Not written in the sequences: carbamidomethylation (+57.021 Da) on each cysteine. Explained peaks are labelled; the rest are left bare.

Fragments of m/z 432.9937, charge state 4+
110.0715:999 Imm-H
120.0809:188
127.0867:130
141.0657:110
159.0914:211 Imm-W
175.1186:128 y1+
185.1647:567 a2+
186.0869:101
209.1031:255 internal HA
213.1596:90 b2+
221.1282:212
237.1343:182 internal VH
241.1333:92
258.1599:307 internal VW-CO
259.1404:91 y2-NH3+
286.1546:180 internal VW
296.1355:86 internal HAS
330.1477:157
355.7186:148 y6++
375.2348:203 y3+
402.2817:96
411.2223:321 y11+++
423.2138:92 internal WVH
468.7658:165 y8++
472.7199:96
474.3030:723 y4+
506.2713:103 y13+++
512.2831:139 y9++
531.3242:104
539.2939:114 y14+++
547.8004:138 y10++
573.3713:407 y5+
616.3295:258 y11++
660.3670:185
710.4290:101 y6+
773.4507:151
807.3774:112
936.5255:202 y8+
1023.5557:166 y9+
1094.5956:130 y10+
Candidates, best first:
1. LVWVHASPEHVVVTR, very high
Mods: none; Molecular formula: C80H125N23O20; Error: -0.8 ppm; Intensity explained: 79%; Bond coverage: 11 of 14; From protein: Inter-alpha-trypsin inhibitor heavy chain H4 (ITIH4, Q14624); Organism: Homo sapiens

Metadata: In terms of species, the sample is from Homo sapiens. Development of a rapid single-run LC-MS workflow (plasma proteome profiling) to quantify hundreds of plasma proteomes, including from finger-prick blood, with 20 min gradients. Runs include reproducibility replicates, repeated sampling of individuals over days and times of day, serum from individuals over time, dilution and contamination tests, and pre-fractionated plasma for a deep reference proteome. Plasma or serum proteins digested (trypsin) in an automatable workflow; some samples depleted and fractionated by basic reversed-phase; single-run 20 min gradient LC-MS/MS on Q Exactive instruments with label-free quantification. The sample: extract: depleted plasma, basic reversed-phase peptide fraction; fraction: 6. The peptide ions were fragmented by HCD.